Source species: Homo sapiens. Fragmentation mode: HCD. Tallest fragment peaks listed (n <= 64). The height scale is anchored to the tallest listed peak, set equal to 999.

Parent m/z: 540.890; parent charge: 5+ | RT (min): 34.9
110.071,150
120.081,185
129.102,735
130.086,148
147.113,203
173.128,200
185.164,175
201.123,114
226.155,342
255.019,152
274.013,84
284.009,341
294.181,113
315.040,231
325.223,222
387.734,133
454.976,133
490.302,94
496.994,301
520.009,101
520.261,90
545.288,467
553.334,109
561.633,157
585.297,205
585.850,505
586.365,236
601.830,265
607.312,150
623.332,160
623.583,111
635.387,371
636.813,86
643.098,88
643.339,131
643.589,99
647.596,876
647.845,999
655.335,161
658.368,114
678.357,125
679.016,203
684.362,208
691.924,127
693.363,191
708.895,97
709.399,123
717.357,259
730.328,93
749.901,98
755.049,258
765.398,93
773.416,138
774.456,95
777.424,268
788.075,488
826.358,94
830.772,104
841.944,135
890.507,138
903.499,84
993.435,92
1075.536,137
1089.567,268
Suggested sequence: (ac)-PAKVLDASGHHETLIGEEQRPVFK (0.90)
Modifications: acetylation on the N-terminus; Matched intensity: 39%; From protein: KICSTOR complex protein ITFG2 (ITFG2, Q969R8); Protein positions: 97-120; Measured neutral mass: 2699.414 Da; Residues whose order the peaks leave open: P1-A2, S8-H10, G16-E17, Q19-R20, P21-V22
Labelled peaks: imm(H) = 110.071, imm(F) = 120.081, y1-H2O = 129.102, y1-NH3 = 130.086, y1 = 147.113, y2 = 294.181, y6²⁺ = 387.734, y4 = 490.302, y9²⁺ = 545.288, y14³⁺ = 561.633, y10²⁺ = 601.830, y17³⁺ = 655.335, y11²⁺ = 658.368, y18³⁺ = 679.016, y12²⁺ = 708.895, y12²⁺ M+1 = 709.399, y19³⁺ = 717.357, y20³⁺ = 755.049, y13²⁺ = 773.416, y6 = 774.456, y21³⁺ = 788.075, y22³⁺ = 830.772, y14²⁺ = 841.944, y7 = 903.499, y19²⁺ = 1075.536, y9 = 1089.567